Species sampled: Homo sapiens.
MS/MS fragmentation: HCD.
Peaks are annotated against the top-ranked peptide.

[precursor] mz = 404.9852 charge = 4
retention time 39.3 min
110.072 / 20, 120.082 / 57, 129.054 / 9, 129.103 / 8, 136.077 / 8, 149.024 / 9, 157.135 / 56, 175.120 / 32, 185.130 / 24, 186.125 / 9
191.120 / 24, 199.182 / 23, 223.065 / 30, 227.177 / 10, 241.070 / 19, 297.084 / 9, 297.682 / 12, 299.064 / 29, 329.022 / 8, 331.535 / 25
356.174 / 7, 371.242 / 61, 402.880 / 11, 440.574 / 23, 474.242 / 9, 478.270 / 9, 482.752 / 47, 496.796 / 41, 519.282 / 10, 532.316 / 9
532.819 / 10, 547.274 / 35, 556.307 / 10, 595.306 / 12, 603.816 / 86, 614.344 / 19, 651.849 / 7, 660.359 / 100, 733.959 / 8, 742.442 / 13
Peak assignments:
  175.120 y1
  556.307 y4
  482.752 y7++
  547.274 y8++
  603.816 y9++
  402.880 y9+++
  660.359 y10++
  440.574 y10+++
  478.270 y11+++
  185.130 b2
  474.242 y7-NH3++
  595.306 y9-NH3++
  651.849 y10-NH3++
  157.135 a2
  199.182 int. IL-CO
  227.177 int. IL
  110.072 immonium H
Sequence: LAILLEHRDHIMR
Confidence: 99%
Modifications: none
Precursor error: +8.4 ppm
Explained intensity: 54%
Cleavages seen: 7 of 12
Protein match: TBC1 domain family member 25 (TBC1D25, Q3MII6)
Residues: 623-635
Precursor neutral mass: 1615.912 Da
Residues the ladder does not order: L1-A2, H7-D9, H10-M12